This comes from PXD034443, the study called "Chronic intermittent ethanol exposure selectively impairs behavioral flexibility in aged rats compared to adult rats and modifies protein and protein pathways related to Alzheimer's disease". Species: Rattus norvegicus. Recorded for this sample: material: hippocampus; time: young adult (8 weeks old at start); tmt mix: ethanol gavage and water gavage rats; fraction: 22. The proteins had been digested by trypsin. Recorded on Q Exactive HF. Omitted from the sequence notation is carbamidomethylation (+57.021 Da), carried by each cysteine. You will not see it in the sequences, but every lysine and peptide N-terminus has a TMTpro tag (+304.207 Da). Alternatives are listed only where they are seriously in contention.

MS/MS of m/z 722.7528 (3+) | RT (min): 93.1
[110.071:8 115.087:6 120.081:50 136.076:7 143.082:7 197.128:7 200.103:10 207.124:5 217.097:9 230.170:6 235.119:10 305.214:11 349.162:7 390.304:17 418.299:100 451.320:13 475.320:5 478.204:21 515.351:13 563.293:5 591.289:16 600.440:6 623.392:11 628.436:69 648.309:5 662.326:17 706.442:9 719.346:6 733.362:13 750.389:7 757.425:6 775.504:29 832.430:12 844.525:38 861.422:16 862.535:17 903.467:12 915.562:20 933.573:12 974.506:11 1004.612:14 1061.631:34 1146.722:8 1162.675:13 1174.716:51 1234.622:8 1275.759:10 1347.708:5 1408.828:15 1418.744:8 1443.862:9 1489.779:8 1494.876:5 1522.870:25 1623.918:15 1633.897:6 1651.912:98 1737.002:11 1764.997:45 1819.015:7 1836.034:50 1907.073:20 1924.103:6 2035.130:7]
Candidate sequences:
1. IPIFSAAGLPHNEIAAQI [0.90]
Modifications: only the fixed ones | Chemical formula: C94[13C]7H161N23[15N]2O27 | Error: +9.1 ppm | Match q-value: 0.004 | Observed mass: 2165.237 Da | Residues the ladder does not order: P10-H11
Fragment matches:
- immonium H, 110.071
- internal-AA-CO, 115.087
- immonium F, 120.081
- internal-AA, 143.082
- internal-AQ, 200.103
- internal-PH-CO, 207.124
- internal-PH, 235.119
- whole tag, 305.214
- internal-PHN, 349.162
- a1, 390.304
- b1, 418.299
- internal-PHNE, 478.204
- b2, 515.351
- internal-PHNEI, 591.289
- a3, 600.440
- b3, 628.436
- internal-PHNEIA, 662.326
- b4, 775.504
- b5-H2O, 844.525
- b5, 862.535
- b6-H2O, 915.562
- b6, 933.573
- y9-H2O, 974.506
- b7, 1004.612
- b8, 1061.631
- a9, 1146.722
- b9, 1174.716
- b11, 1408.828
- a12, 1494.876
- b12, 1522.870
- a13, 1623.918
- b13-H2O, 1633.897
- b13, 1651.912
- a14, 1737.002
- b14, 1764.997
- b15-NH3, 1819.015
- b15, 1836.034
- b16, 1907.073
- b17, 2035.130